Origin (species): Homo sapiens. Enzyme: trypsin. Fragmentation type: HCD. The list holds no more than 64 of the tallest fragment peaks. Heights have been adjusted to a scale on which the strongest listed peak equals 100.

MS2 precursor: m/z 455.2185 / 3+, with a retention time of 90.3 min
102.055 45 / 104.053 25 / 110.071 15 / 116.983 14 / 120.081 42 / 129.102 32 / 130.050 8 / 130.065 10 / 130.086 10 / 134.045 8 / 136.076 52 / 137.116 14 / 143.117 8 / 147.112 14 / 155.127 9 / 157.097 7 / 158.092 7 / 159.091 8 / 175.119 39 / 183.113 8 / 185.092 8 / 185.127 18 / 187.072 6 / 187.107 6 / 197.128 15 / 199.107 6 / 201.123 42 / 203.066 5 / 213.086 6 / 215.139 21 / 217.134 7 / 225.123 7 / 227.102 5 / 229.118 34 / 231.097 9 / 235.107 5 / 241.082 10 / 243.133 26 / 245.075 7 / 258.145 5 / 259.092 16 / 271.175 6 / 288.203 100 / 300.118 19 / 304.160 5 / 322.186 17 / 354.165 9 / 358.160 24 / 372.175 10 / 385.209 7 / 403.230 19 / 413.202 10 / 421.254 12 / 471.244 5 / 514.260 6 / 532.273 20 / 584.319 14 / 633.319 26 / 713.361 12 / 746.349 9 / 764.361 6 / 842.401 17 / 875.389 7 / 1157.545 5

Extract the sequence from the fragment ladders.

From precursor m/z 455.2185 and charge 3+, the neutral mass comes to 1362.634 Da.

y series, C-terminal residue first, counted from water plus a proton (19.018):
y1 175.119: +156.101 = R
y2 288.203: +113.084 = L/I
y3 403.230: +115.027 = D
y4 532.273: +129.043 = E
y5 633.319: +101.046 = T
y6 764.361: +131.042 = M
Gap from the last y ion to MH+: 599.28 = a stretch of undetermined residues

b series from the N-terminal end, starting value H+ (1.007):
b2 229.118: +228.111 = a gap consistent with D + L/I, or E + V, or M + P
b3 358.160: +129.042 = E
b4 471.244: +113.084 = L/I

Across the two ladders, b 471.244 to the complement of y 764.361: 129.04 = E

These steps get as far as <228.111>ELEMTEDLR, leaving the gaps open. Any L could be I.

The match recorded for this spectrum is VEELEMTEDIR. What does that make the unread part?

VE accounts for the 228.111 gap (calc. 228.111).
The whole peptide comes to 1362.634 Da, against 1362.634 measured.

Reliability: 99%
Annotation:
m/z 288.20: y2
m/z 102.06: imm. E
m/z 201.12: a2
m/z 175.12: y1
m/z 229.12: b2
m/z 633.32: y5
m/z 104.05: imm. M
m/z 358.16: b3
m/z 532.27: y4
m/z 403.23: y3
m/z 372.18: int(EEL)
m/z 746.35: y6-H2O
m/z 354.17: int(EEL-H2O)
m/z 875.39: y7-H2O
m/z 158.09: y1-NH3
m/z 271.18: y2-NH3
m/z 514.26: y4-H2O
m/z 764.36: y6
m/z 471.24: b4